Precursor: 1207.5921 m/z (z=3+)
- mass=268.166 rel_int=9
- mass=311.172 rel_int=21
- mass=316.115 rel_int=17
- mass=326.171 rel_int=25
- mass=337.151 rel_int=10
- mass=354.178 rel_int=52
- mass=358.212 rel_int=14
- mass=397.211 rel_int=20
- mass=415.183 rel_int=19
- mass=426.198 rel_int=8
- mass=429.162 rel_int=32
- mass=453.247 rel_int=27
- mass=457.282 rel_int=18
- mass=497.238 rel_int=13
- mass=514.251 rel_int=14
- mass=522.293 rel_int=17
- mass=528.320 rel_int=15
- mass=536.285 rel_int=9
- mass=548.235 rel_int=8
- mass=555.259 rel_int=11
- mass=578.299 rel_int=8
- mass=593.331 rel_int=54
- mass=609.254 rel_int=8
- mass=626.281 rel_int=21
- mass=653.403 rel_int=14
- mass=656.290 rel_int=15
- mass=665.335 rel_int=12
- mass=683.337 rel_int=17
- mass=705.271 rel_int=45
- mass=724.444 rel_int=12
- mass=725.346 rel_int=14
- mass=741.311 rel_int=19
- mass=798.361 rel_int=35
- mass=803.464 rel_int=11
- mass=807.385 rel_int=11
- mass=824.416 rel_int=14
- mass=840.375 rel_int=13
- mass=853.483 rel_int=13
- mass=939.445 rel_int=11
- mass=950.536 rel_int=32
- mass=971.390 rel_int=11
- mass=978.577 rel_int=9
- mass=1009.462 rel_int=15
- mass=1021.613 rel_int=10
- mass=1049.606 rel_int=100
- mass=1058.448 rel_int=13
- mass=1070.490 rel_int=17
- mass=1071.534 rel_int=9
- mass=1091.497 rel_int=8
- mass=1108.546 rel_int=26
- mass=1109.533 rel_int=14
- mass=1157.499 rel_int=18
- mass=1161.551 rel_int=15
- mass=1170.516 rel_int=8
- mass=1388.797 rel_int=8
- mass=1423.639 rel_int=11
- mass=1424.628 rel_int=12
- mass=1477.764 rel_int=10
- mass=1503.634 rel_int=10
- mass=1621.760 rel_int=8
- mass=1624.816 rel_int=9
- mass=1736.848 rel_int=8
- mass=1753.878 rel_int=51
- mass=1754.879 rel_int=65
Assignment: APVEPVPLFVPTDDFEPQQVTEDPNVGEEVVVE
Certainty: 90%
Close rivals: none
Error: +2.4 ppm; Cleavages seen: 9 of 32; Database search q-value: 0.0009; Order not shown by the fragments: A1-V3, P5-V6, P7-L8, P11-D14, P17-E33
Peak assignments:
mz,ion
268.166,b3
397.211,b4
593.331,b6
803.464,b8
950.536,b9
1049.606,b10
1477.764,b14
1624.816,b15
1753.878,b16
1021.613,a10
311.172,PNV internal
316.115,GEE internal
326.171,PVE internal
354.178,PQQ internal
358.212,PLF internal
415.183,VGEE internal
426.198,DPNV internal
429.162,PTDD internal
453.247,PQQV internal
457.282,VPLF internal
497.238,PNVGE internal
522.293,PVEPV internal
626.281,PNVGEE internal
653.403,PVPLFV internal
683.337,PQQVTE internal
705.271,PTDDFE internal
1754.879,b16 iso1

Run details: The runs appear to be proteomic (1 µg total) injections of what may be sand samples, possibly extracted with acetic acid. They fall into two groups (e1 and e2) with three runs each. Digestion of the proteins employed trypsin. Acquired with HCD fragmentation.